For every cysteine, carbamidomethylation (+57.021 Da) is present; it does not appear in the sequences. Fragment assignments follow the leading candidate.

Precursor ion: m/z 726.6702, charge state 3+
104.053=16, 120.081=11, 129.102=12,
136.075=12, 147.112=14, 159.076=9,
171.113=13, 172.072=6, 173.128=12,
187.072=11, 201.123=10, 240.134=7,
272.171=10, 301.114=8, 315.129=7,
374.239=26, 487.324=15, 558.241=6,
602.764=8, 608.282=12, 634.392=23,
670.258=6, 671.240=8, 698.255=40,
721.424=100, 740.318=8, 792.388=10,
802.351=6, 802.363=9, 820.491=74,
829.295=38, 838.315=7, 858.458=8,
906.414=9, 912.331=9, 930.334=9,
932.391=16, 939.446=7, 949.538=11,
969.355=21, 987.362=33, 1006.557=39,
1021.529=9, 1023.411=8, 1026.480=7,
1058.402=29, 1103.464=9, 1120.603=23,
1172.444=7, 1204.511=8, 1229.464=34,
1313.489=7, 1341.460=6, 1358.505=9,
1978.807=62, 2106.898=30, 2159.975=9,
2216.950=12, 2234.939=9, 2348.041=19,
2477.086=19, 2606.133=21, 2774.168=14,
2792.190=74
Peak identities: 147.11 -> y1 +K, 374.24 -> y3 +NI, 487.32 -> y4 +I, 634.39 -> y5 +F, 721.42 -> y6 +S, 820.49 -> y7 +V, 949.54 -> y8 +E, 1006.56 -> y9 +G, 1120.60 -> y10 +N, 698.26 -> b6, 829.30 -> b7 +M, 930.33 -> b8 +T, 987.36 -> b9 +G, 1058.40 -> b10 +A, 1172.44 -> b11 +N, 1229.46 -> b12 +G, 1358.51 -> b13 +E, 129.10 -> y1-H2O, 912.33 -> b8-H2O, 969.36 -> b9-H2O, 671.24 -> b13-NH3²⁺, 670.26 -> a6, 159.08 -> internal-TG, 172.07 -> internal-NG, 187.07 -> internal-GE, 301.11 -> internal-NGE, 104.05 -> Imm-M, 120.08 -> Imm-F
Candidate: CEHDGVMTGANGEVSFINIK - 99%
Modified residues: only the fixed ones | Elemental formula: C91H144N26O32S2 | Calculated monoisotopic mass: 2176.9881 Da | Error: +0.3 ppm | Intensity explained: 56% | Cleavages seen: 13 of 19 | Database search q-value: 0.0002 | Protein: Eukaryotic translation initiation factor 3 subunit D (EIF3D, O15371) | Position in protein: 375-394 | Species: Homo sapiens | Residues the ladder does not order: C1-V6, N18-I19

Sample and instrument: The sample analysed here came from Homo sapiens. Recorded for this sample: strain: HCT116; material: cells; treatment: DSP crosslinking; extract: immunoprecipitation, on-bead tryptic digest. Peptides were generated by digestion with trypsin. The peptides were measured on Q Exactive Plus. Fragments with a clear isotope pattern were recalculated as singly charged ions.